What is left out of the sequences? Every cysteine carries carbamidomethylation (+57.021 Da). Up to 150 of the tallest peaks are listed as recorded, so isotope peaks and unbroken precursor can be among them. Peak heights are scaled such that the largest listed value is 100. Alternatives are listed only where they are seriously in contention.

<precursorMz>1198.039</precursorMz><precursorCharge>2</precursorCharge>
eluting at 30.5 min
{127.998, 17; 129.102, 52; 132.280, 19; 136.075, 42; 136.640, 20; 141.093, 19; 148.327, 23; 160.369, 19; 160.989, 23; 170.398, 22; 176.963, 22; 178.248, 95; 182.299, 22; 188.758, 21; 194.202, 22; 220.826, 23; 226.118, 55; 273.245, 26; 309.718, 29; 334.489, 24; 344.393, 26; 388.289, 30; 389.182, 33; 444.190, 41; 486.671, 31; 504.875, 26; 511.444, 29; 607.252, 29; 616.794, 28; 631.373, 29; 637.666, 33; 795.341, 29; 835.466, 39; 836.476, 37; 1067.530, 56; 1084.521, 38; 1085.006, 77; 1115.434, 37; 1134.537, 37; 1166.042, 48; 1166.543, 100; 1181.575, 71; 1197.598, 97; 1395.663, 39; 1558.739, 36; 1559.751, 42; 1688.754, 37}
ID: YPQM(ox)ATEYDVNGSYENEKIK
Certainty: 90%
Molecular formula: C104H155N25O38S
Matched intensity: 39%
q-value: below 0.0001
Neutral mass: 2394.063 Da
Stretches of unproven order: Y1-Q3, M4-A5, T6-E7, G12-E15, N16-E17, K18-K20
Marked peaks:
y1-H2O: 129.10
Y immonium: 136.08
y3: 388.29
b3: 389.18
int PQM(ox)A: 444.19
b5: 607.25
y5: 631.37
y9: 1067.53
b9: 1115.43
precursor-CH4SO²⁺: 1166.04
precursor-CH4SO²⁺+i: 1166.54
y10: 1181.58
y12: 1395.66
y13: 1558.74
y13+i: 1559.75

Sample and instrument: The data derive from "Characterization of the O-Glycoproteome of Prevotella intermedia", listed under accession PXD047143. This sample is of Prevotella intermedia ATCC 25611 = DSM 20706 origin. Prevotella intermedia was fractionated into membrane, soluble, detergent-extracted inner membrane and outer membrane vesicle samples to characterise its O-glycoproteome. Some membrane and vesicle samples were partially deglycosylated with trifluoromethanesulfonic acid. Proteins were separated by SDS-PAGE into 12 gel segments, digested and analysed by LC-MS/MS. Sample conditions: strain: ATCC 25611. Enzyme used for proteolysis: trypsin. Mass spectrometer used: Orbitrap Fusion Lumos.